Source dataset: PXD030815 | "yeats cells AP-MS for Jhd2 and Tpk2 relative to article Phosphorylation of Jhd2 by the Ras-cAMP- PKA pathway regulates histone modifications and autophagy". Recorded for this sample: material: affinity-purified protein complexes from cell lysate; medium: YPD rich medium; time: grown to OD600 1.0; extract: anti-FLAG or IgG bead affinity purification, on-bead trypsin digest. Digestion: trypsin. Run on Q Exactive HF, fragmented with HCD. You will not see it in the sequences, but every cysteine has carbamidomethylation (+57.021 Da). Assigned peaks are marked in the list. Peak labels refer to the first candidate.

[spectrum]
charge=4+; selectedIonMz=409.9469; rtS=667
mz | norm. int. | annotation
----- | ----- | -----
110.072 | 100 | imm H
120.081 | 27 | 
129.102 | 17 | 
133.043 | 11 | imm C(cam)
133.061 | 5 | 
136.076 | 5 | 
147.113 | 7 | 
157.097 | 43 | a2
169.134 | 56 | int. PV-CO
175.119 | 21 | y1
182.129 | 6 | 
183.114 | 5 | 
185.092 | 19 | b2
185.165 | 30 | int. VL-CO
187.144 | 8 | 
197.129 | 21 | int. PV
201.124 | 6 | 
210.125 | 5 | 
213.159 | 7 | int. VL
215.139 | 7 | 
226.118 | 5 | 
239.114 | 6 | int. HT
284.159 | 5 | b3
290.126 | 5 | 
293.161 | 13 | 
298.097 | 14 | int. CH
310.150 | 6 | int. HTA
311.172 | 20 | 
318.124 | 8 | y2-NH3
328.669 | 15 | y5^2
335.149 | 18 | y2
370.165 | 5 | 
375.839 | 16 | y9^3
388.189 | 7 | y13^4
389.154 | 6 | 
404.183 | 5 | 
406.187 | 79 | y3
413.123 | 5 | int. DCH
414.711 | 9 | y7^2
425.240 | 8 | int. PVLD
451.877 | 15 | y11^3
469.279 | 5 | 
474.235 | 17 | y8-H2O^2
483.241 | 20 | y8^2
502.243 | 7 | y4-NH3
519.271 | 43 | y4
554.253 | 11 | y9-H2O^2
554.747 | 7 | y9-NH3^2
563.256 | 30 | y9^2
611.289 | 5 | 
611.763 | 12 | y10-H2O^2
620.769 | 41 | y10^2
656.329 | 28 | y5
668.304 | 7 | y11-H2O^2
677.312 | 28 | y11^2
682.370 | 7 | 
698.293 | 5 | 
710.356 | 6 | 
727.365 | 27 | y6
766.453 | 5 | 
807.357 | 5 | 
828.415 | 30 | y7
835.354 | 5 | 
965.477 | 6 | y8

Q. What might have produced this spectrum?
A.
- SPVLDCHTAHIACR (prob. 99%)